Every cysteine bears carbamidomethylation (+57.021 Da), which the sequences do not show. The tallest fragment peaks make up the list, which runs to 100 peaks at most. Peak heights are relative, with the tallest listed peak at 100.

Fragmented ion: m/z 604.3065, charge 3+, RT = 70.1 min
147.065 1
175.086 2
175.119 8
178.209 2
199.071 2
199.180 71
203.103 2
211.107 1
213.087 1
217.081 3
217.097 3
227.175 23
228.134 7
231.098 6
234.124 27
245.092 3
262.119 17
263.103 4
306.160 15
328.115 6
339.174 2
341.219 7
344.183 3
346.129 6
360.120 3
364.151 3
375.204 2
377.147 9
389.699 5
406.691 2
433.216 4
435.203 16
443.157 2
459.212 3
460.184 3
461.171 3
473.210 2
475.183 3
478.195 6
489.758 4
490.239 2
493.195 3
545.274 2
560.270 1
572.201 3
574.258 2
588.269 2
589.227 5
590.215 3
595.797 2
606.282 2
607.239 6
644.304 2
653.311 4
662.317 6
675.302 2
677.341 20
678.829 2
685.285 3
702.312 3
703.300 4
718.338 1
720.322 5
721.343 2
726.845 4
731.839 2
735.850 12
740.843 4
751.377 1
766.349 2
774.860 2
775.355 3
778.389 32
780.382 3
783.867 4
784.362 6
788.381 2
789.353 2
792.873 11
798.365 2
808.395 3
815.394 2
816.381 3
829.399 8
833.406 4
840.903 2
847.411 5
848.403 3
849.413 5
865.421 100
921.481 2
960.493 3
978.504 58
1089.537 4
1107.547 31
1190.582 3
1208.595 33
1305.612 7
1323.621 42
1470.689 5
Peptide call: LLNFDTELSTK[+114.0429]EMR [near certain, 99%]
Modifications: a diglycine remnant of ubiquitin on K11
Monoisotopic mass: 1809.8931 Da
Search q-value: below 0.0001
Protein's organism: Homo sapiens
Precursor neutral mass: 1809.898 Da
Residues the ladder does not order: none
Fragment assignments: 175.119 is y1 | 199.071 is int. DT-H2O | 199.180 is a2 | 203.103 is int. TE-CO | 213.087 is int. TE-H2O | 217.081 is int. DT | 227.175 is b2 | 228.134 is int. LN | 231.098 is int. TE | 234.124 is int. NF-CO | 262.119 is int. NF | 263.103 is int. FD | 306.160 is y2 | 339.174 is y4++ | 341.219 is b3 | 344.183 is int. TEL | 364.151 is int. FDT | 375.204 is int. LNF | 377.147 is int. NFD | 389.699 is y5++ | 433.216 is y6++ | 435.203 is y3 | 459.212 is int. DTEL | 478.195 is int. NFDT | 489.758 is y7++ | 493.195 is int. FDTE | 545.274 is y8-H2O++ | 560.270 is int. STK[+114.0429]E | 595.797 is y9-H2O++ | 653.311 is y10-H2O++ | 662.317 is y10++ | 677.341 is y4 | 726.845 is y11-H2O++ | 735.850 is y11++ | 778.389 is y5 | 783.867 is y12-H2O++ | 784.362 is y12-NH3++ | 792.873 is y12++ | 815.394 is b7-H2O | 816.381 is b7-NH3 | 833.406 is b7 | 840.903 is y13-NH3++ | 847.411 is y6-H2O | 849.413 is y13++ | 865.421 is y6 | 960.493 is y7-H2O | 978.504 is y7 | 1089.537 is y8-H2O | 1107.547 is y8 | 1190.582 is y9-H2O | 1208.595 is y9 | 1305.612 is y10-H2O | 1323.621 is y10 | 1470.689 is y11

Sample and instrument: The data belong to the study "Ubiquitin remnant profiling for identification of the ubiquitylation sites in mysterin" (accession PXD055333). This one is from Homo sapiens. Experimental condition: strain: HEK293T; material: cells; genotype: mysterin RZ finger mutant (H4509A) overexpression; extract: K-ε-GG ubiquitin remnant peptide enrichment. Digest: trypsin. Acquired on Orbitrap Fusion Lumos with HCD.